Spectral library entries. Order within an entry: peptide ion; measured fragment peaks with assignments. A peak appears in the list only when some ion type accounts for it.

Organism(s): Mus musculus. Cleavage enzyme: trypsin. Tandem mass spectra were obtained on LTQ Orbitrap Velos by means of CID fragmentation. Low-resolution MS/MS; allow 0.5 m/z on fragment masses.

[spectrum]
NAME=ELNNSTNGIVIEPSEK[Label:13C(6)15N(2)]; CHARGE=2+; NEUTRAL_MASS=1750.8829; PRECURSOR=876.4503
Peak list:
450.38=93 [y4-H2O]
468.34=1000 [y4]
469.30=102 [y4 M+1]
540.36=83 [b5-H2O]
579.37=343 [y5-H2O]
597.38=602 [y5]
598.36=136 [y5 M+1]
710.49=452 [y6]
711.54=133 [y6 M+1]
755.58=99 [y14++ or b7-H2O]
809.69=777 [y7]
810.58=219 [y7 M+1]
812.49=122 [b8-H2O]
922.77=90 [y8]
925.65=89 [b9-H2O]
926.55=175 [b9-NH3]
979.70=206 [y9]
980.80=78 [y9 M+1]
1025.58=93 [b10-NH3]
1093.75=138 [y10]
1138.67=139 [b11-NH3]
1139.76=97 [b11-NH3 M+1]
1155.72=145 [b11]
1194.80=80 [y11]
1266.77=80 [b12-H2O]
1267.73=140 [b12-NH3]
1268.74=83 [b12-NH3 M+1]
1281.82=80 [y12]
1284.81=103 [b12]
Est. probability: 0.99

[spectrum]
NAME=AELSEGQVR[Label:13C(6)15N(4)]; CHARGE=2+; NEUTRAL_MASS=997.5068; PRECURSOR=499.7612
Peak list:
173.10=147 [a2]
201.09=494 [b2]
284.29=186 [y2]
314.31=245 [b3]
399.93=495 [y7++]
401.26=133 [b4]
412.28=94 [y3]
464.40=111 [y8++]
469.39=680 [y4]
470.48=179 [y4 M+1]
512.32=113 [b5-H2O]
530.30=123 [b5]
598.42=413 [y5]
599.41=121 [y5 M+1]
667.45=85 [y6-H2O]
685.48=1000 [y6]
686.48=272 [y6 M+1]
715.53=317 [b7]
716.62=83 [b7 M+1]
798.58=698 [y7]
799.54=229 [y7 M+1]
Est. probability: 0.99

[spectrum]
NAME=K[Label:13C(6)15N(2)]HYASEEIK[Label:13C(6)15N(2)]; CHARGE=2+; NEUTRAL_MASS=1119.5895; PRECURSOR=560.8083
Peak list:
268.22=110 [y2]
437.41=64 [b3]
492.94=1000 [y8++]
526.32=120 [y4]
613.52=50 [y5]
684.54=154 [y6]
830.56=45 [y7-NH3]
835.64=66 [b7-H2O]
847.58=396 [y7]
848.62=153 [y7 M+1]
853.60=72 [b7]
984.72=177 [y8]
985.76=48 [y8 M+1]
Est. probability: 0.99

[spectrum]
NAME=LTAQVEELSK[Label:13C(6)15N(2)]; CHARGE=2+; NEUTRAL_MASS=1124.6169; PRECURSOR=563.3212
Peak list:
187.20=193 [a2]
215.19=167 [b2]
268.23=152 [b3-H2O]
484.40=203 [y4]
513.43=96 [b5]
613.39=671 [y5]
614.41=111 [y5 M+1]
712.48=670 [y6]
713.43=211 [y6 M+1]
840.65=353 [y7]
841.66=165 [y7 M+1]
884.63=103 [b8]
911.61=1000 [y8]
912.68=198 [y8 M+1]
1012.63=156 [y9]
Est. probability: 0.99

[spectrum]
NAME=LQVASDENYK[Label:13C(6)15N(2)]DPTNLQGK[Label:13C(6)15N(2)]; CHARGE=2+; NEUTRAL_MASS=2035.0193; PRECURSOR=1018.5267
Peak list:
453.43=90 [y4]
614.45=58 [b6]
711.91=64 [y12++]
726.41=80 [b7-NH3]
747.66=158 [y7-H2O]
765.51=1000 [y7]
766.57=167 [y7 M+1]
813.16=66 [y14++]
839.65=82 [b8-H2O or y15-H2O++]
848.32=91 [y15++]
880.38=344 [y8]
881.26=68 [y8 M+1]
897.96=225 [y16++]
1179.79=94 [y10]
1253.58=140 [b11-H2O]
1271.69=777 [b11]
1272.73=342 [b11 M+1]
1293.65=70 [y11]
1405.74=116 [y12-NH3]
1422.74=124 [y12]
1423.61=61 [y12 M+1]
1583.92=67 [b14]
1696.99=125 [b15]
1777.84=79 [y16-NH3]
1824.96=67 [b16]
1825.90=55 [b16 M+1]
Est. probability: 0.99